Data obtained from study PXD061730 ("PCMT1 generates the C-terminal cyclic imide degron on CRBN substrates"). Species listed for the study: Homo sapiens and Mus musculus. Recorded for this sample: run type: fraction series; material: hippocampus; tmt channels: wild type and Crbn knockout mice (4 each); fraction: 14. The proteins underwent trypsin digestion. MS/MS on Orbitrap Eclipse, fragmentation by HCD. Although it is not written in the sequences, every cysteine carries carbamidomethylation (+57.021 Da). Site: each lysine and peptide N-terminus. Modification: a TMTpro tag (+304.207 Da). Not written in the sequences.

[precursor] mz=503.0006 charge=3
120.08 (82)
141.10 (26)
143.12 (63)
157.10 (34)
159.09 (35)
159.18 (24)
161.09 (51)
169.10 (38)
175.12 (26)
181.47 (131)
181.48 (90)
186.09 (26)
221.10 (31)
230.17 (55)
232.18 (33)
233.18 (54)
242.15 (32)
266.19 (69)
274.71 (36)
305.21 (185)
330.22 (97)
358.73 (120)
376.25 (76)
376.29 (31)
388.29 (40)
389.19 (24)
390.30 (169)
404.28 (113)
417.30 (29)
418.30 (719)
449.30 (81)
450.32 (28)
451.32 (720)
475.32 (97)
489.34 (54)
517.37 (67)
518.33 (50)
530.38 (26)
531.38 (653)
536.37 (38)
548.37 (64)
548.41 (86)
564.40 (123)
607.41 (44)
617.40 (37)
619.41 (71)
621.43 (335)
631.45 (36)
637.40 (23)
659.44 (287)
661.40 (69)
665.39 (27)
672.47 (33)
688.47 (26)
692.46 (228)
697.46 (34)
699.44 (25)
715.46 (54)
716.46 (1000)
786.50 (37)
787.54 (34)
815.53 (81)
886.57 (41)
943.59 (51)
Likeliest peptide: LLQGVAGLK
Probability correct: 99%
PTMs: only the fixed ones; Formula: C57[13C]14H125N13[15N]4O17; Mass error: +0.6 ppm; Cleavages seen: 8 of 8; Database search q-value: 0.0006; Organism: Mus musculus; Precursor neutral mass: 1505.980 Da
Ion assignments:
internal GV	157.10
internal QG	186.09
internal LQ	242.15
intact tag	305.21
a1	390.30
b1	418.30
y1	451.32
b2	531.38
y2	564.40
y3	621.43
a3	631.45
b3	659.44
a4	688.47
y4	692.46
b4-NH3	699.44
b4	716.46
a5	787.54
b5	815.53
b6	886.57
b7	943.59